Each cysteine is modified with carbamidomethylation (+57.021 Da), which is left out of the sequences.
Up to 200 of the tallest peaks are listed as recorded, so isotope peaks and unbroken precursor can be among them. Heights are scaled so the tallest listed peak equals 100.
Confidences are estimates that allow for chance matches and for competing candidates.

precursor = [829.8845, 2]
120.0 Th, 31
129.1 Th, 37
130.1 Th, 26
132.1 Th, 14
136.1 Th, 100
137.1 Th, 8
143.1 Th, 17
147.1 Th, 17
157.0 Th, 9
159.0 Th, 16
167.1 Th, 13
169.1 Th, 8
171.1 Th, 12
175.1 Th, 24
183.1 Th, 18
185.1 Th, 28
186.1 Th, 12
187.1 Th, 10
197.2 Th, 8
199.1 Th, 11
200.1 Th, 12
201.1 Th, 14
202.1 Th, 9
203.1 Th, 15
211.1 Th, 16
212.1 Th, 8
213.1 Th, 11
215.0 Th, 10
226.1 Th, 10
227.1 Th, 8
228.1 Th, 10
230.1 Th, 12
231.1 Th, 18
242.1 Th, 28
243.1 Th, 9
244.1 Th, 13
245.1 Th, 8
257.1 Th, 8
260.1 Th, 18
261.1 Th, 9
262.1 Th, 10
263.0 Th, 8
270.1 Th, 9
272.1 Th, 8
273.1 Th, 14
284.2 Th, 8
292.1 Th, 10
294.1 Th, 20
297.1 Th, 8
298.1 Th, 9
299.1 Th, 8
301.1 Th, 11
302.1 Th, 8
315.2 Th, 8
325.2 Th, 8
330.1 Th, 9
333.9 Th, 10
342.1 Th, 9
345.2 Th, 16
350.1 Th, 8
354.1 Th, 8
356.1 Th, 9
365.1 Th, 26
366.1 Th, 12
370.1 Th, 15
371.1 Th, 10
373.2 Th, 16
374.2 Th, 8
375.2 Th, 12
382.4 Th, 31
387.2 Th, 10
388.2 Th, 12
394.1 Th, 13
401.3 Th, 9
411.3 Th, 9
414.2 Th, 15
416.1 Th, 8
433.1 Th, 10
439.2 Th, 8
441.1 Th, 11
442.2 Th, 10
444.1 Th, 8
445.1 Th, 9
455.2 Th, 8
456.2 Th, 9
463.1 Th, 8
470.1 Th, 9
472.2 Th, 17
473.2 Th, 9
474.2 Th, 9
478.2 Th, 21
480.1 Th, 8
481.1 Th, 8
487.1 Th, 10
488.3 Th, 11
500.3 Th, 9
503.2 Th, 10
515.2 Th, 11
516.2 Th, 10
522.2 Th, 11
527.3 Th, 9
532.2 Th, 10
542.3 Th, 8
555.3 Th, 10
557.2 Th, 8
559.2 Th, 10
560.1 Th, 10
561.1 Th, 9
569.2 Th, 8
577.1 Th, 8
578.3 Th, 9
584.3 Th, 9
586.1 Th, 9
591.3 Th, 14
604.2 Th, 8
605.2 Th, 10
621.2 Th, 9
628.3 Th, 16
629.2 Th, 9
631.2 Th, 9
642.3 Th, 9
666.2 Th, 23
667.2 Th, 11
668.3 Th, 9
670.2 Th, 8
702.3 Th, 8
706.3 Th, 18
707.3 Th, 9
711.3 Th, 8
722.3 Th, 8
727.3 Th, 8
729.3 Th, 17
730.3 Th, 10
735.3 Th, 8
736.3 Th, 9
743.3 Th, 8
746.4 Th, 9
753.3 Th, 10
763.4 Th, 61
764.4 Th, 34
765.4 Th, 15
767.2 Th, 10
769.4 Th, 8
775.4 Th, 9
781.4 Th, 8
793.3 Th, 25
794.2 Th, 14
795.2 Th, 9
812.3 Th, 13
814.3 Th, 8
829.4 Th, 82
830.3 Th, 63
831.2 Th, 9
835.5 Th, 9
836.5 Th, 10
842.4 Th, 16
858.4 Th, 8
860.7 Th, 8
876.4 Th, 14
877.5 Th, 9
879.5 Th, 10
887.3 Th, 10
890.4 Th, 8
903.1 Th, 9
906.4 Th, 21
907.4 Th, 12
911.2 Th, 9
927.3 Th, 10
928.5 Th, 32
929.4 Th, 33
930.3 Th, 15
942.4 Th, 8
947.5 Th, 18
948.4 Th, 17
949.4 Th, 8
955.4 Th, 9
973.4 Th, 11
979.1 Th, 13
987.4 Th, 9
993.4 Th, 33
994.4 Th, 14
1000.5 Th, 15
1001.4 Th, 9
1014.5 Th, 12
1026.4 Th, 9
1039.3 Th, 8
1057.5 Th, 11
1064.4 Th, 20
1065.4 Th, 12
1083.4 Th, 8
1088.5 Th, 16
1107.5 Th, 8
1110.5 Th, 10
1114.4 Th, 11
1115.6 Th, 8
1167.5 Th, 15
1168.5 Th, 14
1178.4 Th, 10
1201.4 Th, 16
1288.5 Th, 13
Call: DDYSNASLSDILAM[Oxidation]K, probability 0.99
Modified residues: oxidation on M14; Molecular formula: C69H111N17O28S; Calculated mass: 1657.7505 Da; Intensity explained: 21%; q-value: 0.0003; Protein match: Uncharacterized protein (A0A913WUE9); Species: Exaiptasia diaphana; Measured neutral mass: 1657.754 Da; Order not fixed by the main ion series: none
Peak assignments: 129.1 -> y1-18; 136.1 -> imm(Y); 147.1 -> y1; 231.1 -> b2; 294.1 -> y2; 365.1 -> y3; 394.1 -> b3; 478.2 -> y4; 577.1 -> b5-18; 591.3 -> y5; 666.2 -> b6; 667.2 -> b6+i; 706.3 -> y6; 707.3 -> y6+i; 753.3 -> b7; 763.4 -> y14-18(2+); 793.3 -> y7; 794.2 -> y7+i; 906.4 -> y8; 907.4 -> y8+i; 993.4 -> y9; 994.4 -> y9+i; 1064.4 -> y10; 1065.4 -> y10+i; 1178.4 -> y11

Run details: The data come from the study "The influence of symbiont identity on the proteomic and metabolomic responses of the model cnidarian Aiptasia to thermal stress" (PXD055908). The origin of the sample is Exaiptasia diaphana. The study asks how the identity of the dinoflagellate symbiont (native Breviolum minutum versus non-native Symbiodinium microadriaticum or Durusdinium trenchii) shapes the host proteome and metabolome response of the anemone Aiptasia to heat stress. Inoculated anemones were kept at control temperature or ramped to 32 °C, with 5 replicate jars per symbiont and temperature, and the host fraction was analysed. Sample conditions: material: host tissue fraction (symbionts removed). Protease used: trypsin. Spectra were recorded on Orbitrap Fusion Lumos using HCD fragmentation. Low-resolution MS/MS; allow 0.5 m/z on fragment masses.